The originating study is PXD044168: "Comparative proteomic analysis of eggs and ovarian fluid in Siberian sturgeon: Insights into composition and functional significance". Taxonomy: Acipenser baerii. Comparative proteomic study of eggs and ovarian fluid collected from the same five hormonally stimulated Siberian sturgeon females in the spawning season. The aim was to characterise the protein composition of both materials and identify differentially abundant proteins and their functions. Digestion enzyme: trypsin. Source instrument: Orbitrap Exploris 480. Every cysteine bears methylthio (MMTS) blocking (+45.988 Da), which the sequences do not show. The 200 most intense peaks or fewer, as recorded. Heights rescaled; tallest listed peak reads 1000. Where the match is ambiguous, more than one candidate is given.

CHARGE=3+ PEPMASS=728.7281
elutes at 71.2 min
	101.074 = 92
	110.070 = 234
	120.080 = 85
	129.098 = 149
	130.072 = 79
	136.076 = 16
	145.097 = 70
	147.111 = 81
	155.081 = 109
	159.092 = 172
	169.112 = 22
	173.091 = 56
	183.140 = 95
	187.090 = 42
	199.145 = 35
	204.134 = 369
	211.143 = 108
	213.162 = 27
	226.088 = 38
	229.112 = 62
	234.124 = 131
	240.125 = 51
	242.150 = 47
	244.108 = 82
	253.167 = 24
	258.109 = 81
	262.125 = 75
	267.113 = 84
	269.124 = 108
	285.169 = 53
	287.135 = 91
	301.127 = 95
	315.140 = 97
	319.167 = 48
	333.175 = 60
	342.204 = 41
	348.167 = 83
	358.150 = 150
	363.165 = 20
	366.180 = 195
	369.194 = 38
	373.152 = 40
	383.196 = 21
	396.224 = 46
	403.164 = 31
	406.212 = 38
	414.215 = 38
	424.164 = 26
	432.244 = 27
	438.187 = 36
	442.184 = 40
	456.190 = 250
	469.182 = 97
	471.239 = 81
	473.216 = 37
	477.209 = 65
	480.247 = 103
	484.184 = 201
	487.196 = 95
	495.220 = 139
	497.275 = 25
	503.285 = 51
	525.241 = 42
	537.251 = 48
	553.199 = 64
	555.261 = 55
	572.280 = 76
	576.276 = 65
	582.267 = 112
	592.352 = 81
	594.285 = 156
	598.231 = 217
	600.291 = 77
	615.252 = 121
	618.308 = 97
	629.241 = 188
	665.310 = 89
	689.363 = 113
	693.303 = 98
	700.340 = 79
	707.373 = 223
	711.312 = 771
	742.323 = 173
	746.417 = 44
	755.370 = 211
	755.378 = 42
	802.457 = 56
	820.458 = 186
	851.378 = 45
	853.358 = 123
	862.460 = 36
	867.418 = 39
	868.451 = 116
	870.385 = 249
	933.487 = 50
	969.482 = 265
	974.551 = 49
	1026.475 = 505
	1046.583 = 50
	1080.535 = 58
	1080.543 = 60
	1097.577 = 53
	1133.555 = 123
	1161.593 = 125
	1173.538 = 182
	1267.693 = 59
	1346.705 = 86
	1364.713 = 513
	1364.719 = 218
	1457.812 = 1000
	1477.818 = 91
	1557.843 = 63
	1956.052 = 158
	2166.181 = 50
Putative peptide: EVHEVLLPGLQTLHDALDGK (99%)
Theoretical neutral mass: 2183.1586 Da
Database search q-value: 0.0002
Order taken from the database: E1-V2, P8-G9
Assigned peaks:
- 110.070: imm(H)
- 147.111: y1
- 204.134: y2
- 319.167: y3
- 342.204: int EVL
- 348.167: b3-18
- 366.180: b3
- 396.224: int PGLQ
- 432.244: y4
- 477.209: b4-18
- 495.220: b4
- 497.275: int PGLQT
- 503.285: y5
- 576.276: b5-18
- 594.285: b5
- 600.291: y6-18
- 618.308: y6
- 689.363: b6-18
- 707.373: b6
- 755.370: y7
- 802.457: b7-18
- 820.458: b7
- 868.451: y8
- 969.482: y9
- 974.551: b9
- 1080.535: y10-17
- 1097.577: y10
- 1346.705: y13-18
- 1364.719: y13
- 1477.818: y14
- 1956.052: y18